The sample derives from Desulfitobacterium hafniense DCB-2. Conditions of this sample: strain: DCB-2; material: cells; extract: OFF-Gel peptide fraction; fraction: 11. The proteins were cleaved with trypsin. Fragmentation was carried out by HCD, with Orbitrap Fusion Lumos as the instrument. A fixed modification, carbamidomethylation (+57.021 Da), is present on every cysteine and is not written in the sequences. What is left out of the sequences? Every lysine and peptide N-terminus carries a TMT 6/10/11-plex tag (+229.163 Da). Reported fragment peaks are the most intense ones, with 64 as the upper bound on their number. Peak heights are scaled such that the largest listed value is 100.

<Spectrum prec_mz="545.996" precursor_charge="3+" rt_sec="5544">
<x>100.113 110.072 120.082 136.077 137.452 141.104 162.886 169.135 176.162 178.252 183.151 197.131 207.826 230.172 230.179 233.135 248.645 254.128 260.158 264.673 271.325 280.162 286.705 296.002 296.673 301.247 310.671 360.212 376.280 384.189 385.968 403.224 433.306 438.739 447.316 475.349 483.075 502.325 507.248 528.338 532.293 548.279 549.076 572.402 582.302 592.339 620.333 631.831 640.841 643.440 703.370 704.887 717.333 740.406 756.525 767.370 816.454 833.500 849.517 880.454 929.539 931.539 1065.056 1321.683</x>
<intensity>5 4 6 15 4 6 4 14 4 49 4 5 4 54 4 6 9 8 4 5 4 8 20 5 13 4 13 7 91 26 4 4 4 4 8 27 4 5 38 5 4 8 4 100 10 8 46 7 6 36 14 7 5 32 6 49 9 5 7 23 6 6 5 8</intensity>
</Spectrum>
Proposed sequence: NM[+31.9898]IM[+15.9949]ILAPVK
ID confidence: 0.90
Other candidates: -
PTMs: dioxidation on M2 and oxidation on M4; Bond coverage: 8 of 9; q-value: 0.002; Protein's organism: Desulfitobacterium hafniense
Fragment annotation:
169.135	int(PV-CO)
197.131	int(PV)
230.172	cleaved tag
286.705	y3(2+)
376.280	y1
475.349	y2
507.248	b2
572.402	y3
592.339	a3
620.333	b3
643.440	y4
703.370	b4-CH4SO
756.525	y5
767.370	b4
816.454	b5-CH4SO
880.454	b5
929.539	b6-CH4SO